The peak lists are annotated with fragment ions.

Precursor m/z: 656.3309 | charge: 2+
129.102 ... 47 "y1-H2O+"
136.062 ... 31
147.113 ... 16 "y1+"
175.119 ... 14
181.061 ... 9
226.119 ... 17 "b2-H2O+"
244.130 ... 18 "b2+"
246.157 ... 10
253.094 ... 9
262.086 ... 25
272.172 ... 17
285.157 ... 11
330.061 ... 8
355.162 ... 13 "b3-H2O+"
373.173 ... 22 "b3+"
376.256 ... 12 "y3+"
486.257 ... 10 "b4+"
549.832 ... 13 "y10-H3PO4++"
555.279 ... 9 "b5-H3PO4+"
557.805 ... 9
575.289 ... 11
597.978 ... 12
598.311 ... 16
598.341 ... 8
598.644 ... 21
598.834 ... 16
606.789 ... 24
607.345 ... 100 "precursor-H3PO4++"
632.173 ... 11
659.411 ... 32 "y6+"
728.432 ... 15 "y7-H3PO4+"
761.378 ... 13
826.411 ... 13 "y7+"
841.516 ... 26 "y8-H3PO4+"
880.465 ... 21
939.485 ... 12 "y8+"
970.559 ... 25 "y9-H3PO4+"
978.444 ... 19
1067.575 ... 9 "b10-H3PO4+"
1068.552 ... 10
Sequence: DKEIS(+79.97)PSVTKK [95%]
PTMs: phosphorylation on S5; Monoisotopic mass: 1310.6483 Da; Mass error: -0.8 ppm; Bonds covered: 6 of 10; Observed mass: 1310.647 Da

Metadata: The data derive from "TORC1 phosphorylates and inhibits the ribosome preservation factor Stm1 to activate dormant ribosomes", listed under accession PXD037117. Species listed for the study: Saccharomyces cerevisiae and Homo sapiens. Sample details: extract: phosphopeptides (Fe(III)-IMAC enrichment). Measurements were performed with Orbitrap Fusion Lumos as the instrument.